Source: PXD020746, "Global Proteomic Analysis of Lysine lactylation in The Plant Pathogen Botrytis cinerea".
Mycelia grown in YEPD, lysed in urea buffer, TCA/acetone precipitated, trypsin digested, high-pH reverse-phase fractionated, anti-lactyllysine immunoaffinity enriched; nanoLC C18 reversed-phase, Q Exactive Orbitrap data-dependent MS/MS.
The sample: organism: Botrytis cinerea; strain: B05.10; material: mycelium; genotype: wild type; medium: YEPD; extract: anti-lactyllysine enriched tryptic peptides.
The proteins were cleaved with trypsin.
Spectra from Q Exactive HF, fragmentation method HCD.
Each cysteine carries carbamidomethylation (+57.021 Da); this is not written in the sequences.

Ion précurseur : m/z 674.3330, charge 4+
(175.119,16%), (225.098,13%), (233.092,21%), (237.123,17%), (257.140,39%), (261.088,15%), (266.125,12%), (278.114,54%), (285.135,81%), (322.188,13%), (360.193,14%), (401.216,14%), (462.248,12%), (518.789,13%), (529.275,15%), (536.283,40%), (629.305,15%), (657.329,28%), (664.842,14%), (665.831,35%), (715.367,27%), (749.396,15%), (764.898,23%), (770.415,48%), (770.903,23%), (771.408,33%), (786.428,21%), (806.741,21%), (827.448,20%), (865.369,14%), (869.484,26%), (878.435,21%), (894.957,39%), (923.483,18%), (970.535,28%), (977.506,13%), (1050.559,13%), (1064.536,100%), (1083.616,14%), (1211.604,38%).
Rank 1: YNLYSHQPYVTYEIHLHPTYR
Assignment confidence: confident
Could also be: nothing close
Mods: none
Elemental formula: C127H176N32O34
Theoretical neutral mass: 2693.3027 Da
Explained intensity: 29%
Neutral mass: 2693.303 Da
Labelled peaks: 175.119 y_1, 261.088 b_2-NH3, 278.114 b_2, 360.193 internal PYV, 462.248 y_7^2, 518.789 y_8^2, 536.283 y_4, 664.842 y_10^2, 715.367 y_11^2, 764.898 y_12^2, 786.428 y_6, 894.957 y_14^2, 923.483 y_7
Likely co-fragmented peptide: HFSVEGQLEFR [z=2] - 285.135 b_2, 322.188 y_2, 749.396 y_6, 878.435 y_7, 977.506 y_8, 1064.536 y_9, 1211.604 y_10